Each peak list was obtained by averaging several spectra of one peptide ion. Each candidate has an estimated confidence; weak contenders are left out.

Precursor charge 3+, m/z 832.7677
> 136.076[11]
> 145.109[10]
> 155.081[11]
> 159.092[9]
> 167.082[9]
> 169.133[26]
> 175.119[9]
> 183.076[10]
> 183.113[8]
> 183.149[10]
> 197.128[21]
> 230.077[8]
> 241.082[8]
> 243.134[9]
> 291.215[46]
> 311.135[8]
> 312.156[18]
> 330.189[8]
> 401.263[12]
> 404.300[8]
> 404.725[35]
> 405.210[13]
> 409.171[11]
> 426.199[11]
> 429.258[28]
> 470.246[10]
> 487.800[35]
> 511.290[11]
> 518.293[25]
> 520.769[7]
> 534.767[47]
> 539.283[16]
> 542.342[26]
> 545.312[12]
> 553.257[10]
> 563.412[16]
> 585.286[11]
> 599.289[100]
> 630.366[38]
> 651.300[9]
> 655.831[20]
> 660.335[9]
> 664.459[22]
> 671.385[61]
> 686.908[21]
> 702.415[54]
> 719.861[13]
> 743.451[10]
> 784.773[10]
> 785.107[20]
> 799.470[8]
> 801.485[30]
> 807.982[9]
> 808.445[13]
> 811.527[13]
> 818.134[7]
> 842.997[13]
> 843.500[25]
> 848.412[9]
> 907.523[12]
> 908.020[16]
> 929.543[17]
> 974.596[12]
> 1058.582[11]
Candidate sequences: {"(itraq4)-NAVLEHMEELQEQVALLTER": "99%"}
PTMs: an iTRAQ 4-plex tag on the N-terminus | Elemental formula: C104[13C]3H178N29[15N]O36S | Calculated mass: 2495.2812 Da | Share of listed intensity explained: 48%
Annotation:
145.109 → cleaved tag
175.119 → y1
243.134 → internal LE
330.189 → b2
401.263 → a3
404.725 → b6++
405.210 → y3
429.258 → b3
470.246 → b7++
518.293 → y4
534.767 → b8++
542.342 → b4
599.289 → b9++
655.831 → b10++
671.385 → b5
702.415 → y6
719.861 → b11++
801.485 → y7
808.445 → b6
848.412 → b13++
929.543 → y8
1058.582 → y9

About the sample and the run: Taxonomy: Plasmodium falciparum. Fragmentation type: HCD.